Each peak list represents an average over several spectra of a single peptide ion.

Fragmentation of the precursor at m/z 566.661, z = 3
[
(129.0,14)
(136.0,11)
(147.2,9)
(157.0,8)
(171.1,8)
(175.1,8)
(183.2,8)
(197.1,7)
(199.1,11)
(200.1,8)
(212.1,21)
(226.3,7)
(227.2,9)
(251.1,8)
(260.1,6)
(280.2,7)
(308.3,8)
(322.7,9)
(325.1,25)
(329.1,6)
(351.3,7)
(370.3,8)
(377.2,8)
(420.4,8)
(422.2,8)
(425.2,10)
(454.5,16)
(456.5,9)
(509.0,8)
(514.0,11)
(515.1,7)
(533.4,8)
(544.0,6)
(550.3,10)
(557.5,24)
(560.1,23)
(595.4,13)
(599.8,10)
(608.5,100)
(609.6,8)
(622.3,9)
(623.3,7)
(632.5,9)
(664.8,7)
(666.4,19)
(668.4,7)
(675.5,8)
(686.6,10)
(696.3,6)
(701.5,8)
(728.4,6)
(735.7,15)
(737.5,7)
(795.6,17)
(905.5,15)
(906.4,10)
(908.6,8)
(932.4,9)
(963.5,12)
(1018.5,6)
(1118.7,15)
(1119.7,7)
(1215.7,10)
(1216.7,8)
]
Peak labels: 175.1 y1+, 425.2 y3+, 595.4 y5+, 666.4 y6+, 795.6 y7+, 908.6 y8+, 1118.7 y10+, 560.1 y10++, 1215.7 y11+, 608.5 y11++, 664.8 y12++, 370.3 b4+, 157.0 y1-H2O+, 1119.7 y10+ isotope, 1216.7 y11+ isotope
Best candidate: ASPNLPPLLEAGIHIR (very strong, 99%)
From protein: L-asparaginase 1 (ansA, P0A962)
Position in protein: 173-188

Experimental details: The analysed material came from Escherichia coli. Fragmentation = HCD. The fragment scans are low resolution (about ±0.5 m/z).